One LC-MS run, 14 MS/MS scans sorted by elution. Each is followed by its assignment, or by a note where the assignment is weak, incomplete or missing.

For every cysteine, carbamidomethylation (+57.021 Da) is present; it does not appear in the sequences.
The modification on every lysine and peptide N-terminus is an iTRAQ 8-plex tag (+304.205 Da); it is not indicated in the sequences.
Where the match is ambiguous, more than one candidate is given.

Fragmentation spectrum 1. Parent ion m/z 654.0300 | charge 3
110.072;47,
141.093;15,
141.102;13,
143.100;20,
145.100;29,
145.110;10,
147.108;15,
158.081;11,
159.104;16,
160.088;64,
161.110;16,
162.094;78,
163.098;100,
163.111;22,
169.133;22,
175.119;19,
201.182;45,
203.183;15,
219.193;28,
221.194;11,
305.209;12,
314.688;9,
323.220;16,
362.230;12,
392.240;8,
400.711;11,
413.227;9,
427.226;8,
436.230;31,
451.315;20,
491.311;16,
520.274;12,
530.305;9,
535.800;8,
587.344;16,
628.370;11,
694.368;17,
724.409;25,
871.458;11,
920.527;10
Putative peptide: SVHN(+0.98)GAPAPVSGEK with an M+1 precursor
Confidence: about even
Observed mass: 1959.068 Da (M+1 peak)
Ion assignments: y1 (451.315); y4 (724.409); y6 (920.527); b1 (392.240); b2 (491.311); b3 (628.370); b3^2 (314.688); b5^2 (400.711); b6 (871.458); b6^2 (436.230); b8^2 (520.274); b6-H2O^2 (427.226); immonium H (110.072); intact tag (305.209)

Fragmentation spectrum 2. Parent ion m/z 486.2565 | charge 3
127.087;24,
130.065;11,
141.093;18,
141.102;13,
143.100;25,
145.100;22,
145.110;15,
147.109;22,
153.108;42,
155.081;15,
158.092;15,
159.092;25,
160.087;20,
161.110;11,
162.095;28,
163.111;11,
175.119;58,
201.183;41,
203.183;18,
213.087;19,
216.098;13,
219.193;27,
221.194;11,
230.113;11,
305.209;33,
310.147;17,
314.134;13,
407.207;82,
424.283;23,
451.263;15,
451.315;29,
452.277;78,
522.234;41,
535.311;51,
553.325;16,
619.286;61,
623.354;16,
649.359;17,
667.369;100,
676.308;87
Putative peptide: FTNIGPDTMR with an M+1 precursor
Confidence: almost certain
Backbone bonds with an ion: 8 of 9
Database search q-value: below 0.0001
Observed mass: 1455.748 Da (M+1 peak)
Ion assignments: y1 (175.119); y3 (407.207); y4 (522.234); y5 (619.286); y5^2 (310.147); y6 (676.308); b1 (452.277); b2 (553.325); b3 (667.369); y1-NH3 (158.092); b3-H2O (649.359); a1 (424.283); int. GP-CO (127.087); int. GP (155.081); int. PD (213.087); int. TN (216.098); int. PDT (314.134)

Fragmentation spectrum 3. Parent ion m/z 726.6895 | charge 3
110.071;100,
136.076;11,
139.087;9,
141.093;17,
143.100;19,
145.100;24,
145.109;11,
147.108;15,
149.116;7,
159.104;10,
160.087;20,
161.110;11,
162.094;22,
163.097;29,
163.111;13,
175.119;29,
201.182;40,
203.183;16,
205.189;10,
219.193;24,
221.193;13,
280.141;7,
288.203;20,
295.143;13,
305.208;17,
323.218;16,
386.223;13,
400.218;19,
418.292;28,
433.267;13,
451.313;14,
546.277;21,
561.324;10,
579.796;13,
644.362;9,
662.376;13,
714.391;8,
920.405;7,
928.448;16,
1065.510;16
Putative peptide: QQTHMLDVMQDHFSR with an M+1 precursor
Confidence: almost certain
Backbone bonds with an ion: 8 of 14
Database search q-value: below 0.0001
Observed mass: 2177.047 Da (M+1 peak)
Ion assignments: y1 (175.119); y4 (546.277); y7 (920.405); b1 (433.267); b2 (561.324); b3 (662.376); b4^2 (400.218); b7^2 (579.796); b3-H2O (644.362); immonium H (110.071)

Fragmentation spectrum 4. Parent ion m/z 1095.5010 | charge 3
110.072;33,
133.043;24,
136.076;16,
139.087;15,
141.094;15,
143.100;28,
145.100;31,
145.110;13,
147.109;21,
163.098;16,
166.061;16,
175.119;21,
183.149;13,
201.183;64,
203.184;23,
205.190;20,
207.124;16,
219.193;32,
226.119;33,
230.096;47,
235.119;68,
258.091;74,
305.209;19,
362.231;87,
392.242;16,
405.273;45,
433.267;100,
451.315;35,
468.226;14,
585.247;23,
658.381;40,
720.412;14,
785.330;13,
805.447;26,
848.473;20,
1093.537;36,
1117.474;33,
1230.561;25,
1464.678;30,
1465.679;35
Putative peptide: GAPQFCQPCPCPLPHLANFAESCYR with an M+3 precursor
Confidence: highly likely
Backbone bonds with an ion: 11 of 24
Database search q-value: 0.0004
Observed mass: 3283.481 Da (M+3 peak)
Ion assignments: y1 (175.119); y4 (585.247); y6 (785.330); y9 (1117.474); y10 (1230.561); y12 (1464.678); b1 (362.231); b2 (433.267); b4 (658.381); b5 (805.447); b7 (1093.537); a2 (405.273); int. PH-CO (207.124); int. PQ (226.119); int. PC-CO (230.096); int. PH (235.119); int. PC (258.091); int. PCPL (468.226); immonium H (110.072); immonium C(cam) (133.043); immonium Y (136.076); y12 13C (1465.679)

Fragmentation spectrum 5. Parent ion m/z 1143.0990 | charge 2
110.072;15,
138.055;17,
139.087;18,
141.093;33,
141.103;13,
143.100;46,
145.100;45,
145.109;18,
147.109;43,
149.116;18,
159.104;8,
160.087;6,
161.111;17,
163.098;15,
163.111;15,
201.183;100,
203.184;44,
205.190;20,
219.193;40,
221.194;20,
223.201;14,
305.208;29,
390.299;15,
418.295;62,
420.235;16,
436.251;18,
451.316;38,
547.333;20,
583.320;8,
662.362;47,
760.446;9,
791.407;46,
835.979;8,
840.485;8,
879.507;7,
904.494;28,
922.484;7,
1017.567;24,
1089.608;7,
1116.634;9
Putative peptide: LEDEILVMDDQNNK with an M+1 precursor
Confidence: almost certain
Backbone bonds with an ion: 9 of 13
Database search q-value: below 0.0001
Observed mass: 2284.183 Da (M+1 peak)
Ion assignments: y1 (451.316); y5 (922.484); b1 (418.295); b2 (547.333); b3 (662.362); b4 (791.407); b5 (904.494); b6 (1017.567); b7 (1116.634); a1 (390.299)

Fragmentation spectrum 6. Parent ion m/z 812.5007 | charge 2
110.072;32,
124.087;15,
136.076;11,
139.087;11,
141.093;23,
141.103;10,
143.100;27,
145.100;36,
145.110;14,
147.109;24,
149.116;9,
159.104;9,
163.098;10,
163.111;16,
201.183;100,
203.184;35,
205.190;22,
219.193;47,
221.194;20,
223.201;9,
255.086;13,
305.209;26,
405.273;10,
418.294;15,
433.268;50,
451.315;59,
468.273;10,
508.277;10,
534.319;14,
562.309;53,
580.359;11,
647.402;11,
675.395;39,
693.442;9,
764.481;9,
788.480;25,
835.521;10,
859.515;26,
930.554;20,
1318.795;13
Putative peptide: QEILAALEK with an M+1 precursor
Confidence: almost certain
Backbone bonds with an ion: 8 of 8
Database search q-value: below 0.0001
Observed mass: 1622.987 Da (M+1 peak)
Ion assignments: y1 (451.315); y2 (580.359); y3 (693.442); y4 (764.481); y5 (835.521); b1 (433.268); b2 (562.309); b3 (675.395); b4 (788.480); b5 (859.515); b6 (930.554); a1 (405.273); a2 (534.319); a3 (647.402); intact tag (305.209)

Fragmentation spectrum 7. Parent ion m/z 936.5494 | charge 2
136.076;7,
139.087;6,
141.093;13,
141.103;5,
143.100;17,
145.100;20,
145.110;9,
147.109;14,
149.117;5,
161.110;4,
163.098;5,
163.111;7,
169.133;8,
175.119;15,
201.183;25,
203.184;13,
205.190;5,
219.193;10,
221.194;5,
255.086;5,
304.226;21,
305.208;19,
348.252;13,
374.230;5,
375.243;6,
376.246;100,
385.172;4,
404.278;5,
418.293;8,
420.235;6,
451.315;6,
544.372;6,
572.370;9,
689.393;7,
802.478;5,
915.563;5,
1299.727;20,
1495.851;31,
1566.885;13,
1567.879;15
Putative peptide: APVPASELLASGVLSR with an M+1 precursor
Confidence: highly likely
Backbone bonds with an ion: 6 of 15
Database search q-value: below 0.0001
Observed mass: 1871.084 Da (M+1 peak)
Ion assignments: y1 (175.119); y7 (689.393); y8 (802.478); y9 (915.563); y13 (1299.727); y15 (1495.851); b1 (376.246); b3 (572.370); a1 (348.252); a3 (544.372); int. PASE (385.172)

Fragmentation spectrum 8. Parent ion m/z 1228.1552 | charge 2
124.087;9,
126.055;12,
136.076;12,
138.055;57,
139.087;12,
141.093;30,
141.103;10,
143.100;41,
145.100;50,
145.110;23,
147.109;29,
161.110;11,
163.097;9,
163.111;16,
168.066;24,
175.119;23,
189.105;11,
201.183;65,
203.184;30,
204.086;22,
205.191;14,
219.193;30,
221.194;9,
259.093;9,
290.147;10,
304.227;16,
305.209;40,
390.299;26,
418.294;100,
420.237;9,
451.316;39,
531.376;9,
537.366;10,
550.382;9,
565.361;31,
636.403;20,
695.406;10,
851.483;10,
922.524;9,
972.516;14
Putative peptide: IFASQASGFSDALTGM(+15.99)VK with an M+1 precursor
Confidence: highly likely
Backbone bonds with an ion: 7 of 17
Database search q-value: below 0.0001
Observed mass: 2454.296 Da (M+1 peak)
Ion assignments: y1 (451.316); y2 (550.382); b1 (418.294); b2 (565.361); b3 (636.403); b5 (851.483); b6 (922.524); a1 (390.299); a2 (537.366); intact tag (305.209)

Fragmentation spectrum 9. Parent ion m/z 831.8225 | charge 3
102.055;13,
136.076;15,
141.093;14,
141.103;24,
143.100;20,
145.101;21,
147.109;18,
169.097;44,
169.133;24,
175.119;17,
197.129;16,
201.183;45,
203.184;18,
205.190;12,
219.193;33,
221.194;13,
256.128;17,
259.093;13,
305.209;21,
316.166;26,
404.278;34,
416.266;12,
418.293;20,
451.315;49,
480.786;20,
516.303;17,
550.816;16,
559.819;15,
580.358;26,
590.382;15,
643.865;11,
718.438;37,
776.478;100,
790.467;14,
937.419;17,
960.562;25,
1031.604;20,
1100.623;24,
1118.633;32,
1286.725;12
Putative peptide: VSVQLEASPAFLAVPVEK with an M+1 precursor
Confidence: almost certain
Backbone bonds with an ion: 10 of 17
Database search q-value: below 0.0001
Observed mass: 2492.446 Da (M+1 peak)
Ion assignments: y1 (451.315); y2 (580.358); y4 (776.478); b1 (404.278); b3 (590.382); b4 (718.438); b6 (960.562); b7 (1031.604); b8 (1118.633); b10 (1286.725); b8-H2O (1100.623); int. ASP (256.128); int. PAF (316.166); immonium E (102.055); intact tag (305.209)

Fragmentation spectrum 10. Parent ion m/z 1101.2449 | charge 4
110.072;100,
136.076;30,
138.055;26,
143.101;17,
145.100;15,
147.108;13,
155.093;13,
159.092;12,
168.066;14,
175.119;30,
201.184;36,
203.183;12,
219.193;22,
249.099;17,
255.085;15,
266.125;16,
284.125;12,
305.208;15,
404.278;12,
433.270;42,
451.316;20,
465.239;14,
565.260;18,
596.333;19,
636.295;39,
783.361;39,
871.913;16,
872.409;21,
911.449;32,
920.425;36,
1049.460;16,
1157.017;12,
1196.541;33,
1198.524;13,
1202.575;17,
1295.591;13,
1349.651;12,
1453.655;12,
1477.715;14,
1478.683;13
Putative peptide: QYWEYQFQHQPSQEECEGSSLSAVFEHFAMMQR with an M+3 precursor
Confidence: highly likely
Backbone bonds with an ion: 17 of 32
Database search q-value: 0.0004
Observed mass: 4400.950 Da (M+3 peak)
Ion assignments: y1 (175.119); y4 (565.260); y5 (636.295); y6 (783.361); y7 (920.425); y8 (1049.460); y9 (1196.541); y10 (1295.591); y12 (1453.655); b1 (433.270); b2 (596.333); b4 (911.449); b6 (1202.575); b7 (1349.651); b8 (1477.715); b10^2 (871.913); b15^2 (1157.017); int. QH (266.125); immonium H (110.072); immonium Y (136.076); immonium W (159.092); b10^2 13C (872.409)

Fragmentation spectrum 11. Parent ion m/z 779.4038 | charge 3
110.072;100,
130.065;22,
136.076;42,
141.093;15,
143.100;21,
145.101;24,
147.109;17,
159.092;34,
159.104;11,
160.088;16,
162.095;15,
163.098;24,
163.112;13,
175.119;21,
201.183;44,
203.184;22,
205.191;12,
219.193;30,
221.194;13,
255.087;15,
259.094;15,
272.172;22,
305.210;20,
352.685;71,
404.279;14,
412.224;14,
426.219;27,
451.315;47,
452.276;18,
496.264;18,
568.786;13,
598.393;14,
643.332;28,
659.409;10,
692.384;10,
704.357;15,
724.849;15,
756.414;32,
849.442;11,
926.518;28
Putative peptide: FHDFLGDSWGILFSHPR with an M+1 precursor
Confidence: almost certain
Backbone bonds with an ion: 10 of 16
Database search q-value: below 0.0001
Observed mass: 2335.190 Da (M+1 peak)
Ion assignments: y1 (175.119); y2 (272.172); y4 (496.264); y5 (643.332); y6 (756.414); y8 (926.518); b1 (452.276); b3 (704.357); b3^2 (352.685); b4^2 (426.219); b7^2 (568.786); b10-H2O^2 (724.849); immonium H (110.072); immonium W (159.092); intact tag (305.210)

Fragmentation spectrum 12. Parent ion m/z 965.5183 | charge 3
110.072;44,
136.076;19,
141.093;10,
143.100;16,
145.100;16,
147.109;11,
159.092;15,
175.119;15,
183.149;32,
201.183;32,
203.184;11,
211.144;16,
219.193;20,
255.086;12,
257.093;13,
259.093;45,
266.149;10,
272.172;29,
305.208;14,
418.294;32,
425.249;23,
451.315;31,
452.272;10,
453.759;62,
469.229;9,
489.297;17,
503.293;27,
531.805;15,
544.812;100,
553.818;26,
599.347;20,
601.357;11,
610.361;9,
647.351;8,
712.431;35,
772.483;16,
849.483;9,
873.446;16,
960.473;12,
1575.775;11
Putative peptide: FFLHGVTLVPIEEFSPEFVEPR with an M+1 precursor
Confidence: almost certain
Backbone bonds with an ion: 13 of 21
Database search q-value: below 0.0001
Observed mass: 2893.533 Da (M+1 peak)
Ion assignments: y1 (175.119); y2 (272.172); y5 (647.351); y7 (873.446); y8 (960.473); y13 (1575.775); b2 (599.347); b3 (712.431); b4 (849.483); b4^2 (425.249); b5^2 (453.759); b6^2 (503.293); b7^2 (553.818); b8^2 (610.361); b7-H2O^2 (544.812); b8-H2O^2 (601.357); int. PI-CO (183.149); int. PI (211.144); int. EE (259.093); int. PIEE (469.229); immonium H (110.072)

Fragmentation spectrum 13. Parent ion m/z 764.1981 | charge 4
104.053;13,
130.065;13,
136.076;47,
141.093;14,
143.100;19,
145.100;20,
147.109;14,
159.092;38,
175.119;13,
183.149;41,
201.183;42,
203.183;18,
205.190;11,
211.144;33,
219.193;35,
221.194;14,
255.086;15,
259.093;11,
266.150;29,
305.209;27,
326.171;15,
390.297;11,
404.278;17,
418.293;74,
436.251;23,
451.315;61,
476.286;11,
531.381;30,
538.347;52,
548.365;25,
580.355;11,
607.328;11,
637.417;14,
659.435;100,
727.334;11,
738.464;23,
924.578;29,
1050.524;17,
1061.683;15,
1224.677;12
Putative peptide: LLQPPAPIMPLDTNWPLLTVSK with an M+1 precursor
Confidence: highly likely
Backbone bonds with an ion: 9 of 21
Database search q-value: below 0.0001
Observed mass: 3052.763 Da (M+1 peak)
Ion assignments: y1 (451.315); y2 (538.347); y3 (637.417); y4 (738.464); y7 (1061.683); b1 (418.293); b2 (531.381); b3 (659.435); b6 (924.578); a1 (390.297); int. PI-CO (183.149); int. PI (211.144); int. PPA (266.150); int. PLD (326.171); int. LQPP (436.251); int. PPAPI (476.286); int. PPAPIM (607.328); int. PLDTNW (727.334); immonium M (104.053); immonium W (159.092); intact tag (305.209)

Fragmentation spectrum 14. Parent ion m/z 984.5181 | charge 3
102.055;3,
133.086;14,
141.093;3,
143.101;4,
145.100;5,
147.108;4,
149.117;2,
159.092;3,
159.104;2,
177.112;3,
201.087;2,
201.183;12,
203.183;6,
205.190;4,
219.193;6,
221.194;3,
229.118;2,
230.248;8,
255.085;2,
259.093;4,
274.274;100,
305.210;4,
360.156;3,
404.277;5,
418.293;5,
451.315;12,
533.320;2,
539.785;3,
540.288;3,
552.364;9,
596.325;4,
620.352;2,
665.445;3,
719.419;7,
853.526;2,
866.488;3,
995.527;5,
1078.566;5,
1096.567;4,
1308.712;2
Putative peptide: VESVFETLVEDSAEEESTLTK with an M+1 precursor
Confidence: almost certain
Backbone bonds with an ion: 11 of 20
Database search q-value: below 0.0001
Observed mass: 2950.532 Da (M+1 peak)
Ion assignments: y1 (451.315); y2 (552.364); y3 (665.445); y5 (853.526); b1 (404.277); b2 (533.320); b3 (620.352); b4 (719.419); b5 (866.488); b6 (995.527); b7 (1096.567); b7-H2O (1078.566); immonium E (102.055); intact tag (305.210)

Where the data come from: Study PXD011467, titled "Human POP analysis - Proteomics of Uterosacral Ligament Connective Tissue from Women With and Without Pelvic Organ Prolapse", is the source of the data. The sample analysed here came from Homo sapiens. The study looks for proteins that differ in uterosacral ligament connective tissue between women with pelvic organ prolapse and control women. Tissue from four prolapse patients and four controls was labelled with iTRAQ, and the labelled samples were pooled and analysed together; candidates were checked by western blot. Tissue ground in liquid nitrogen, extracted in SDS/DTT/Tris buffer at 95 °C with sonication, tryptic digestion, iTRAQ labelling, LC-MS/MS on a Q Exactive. Experimental condition: material: uterosacral ligament connective tissue. Cleaved with trypsin. Spectra from Q Exactive.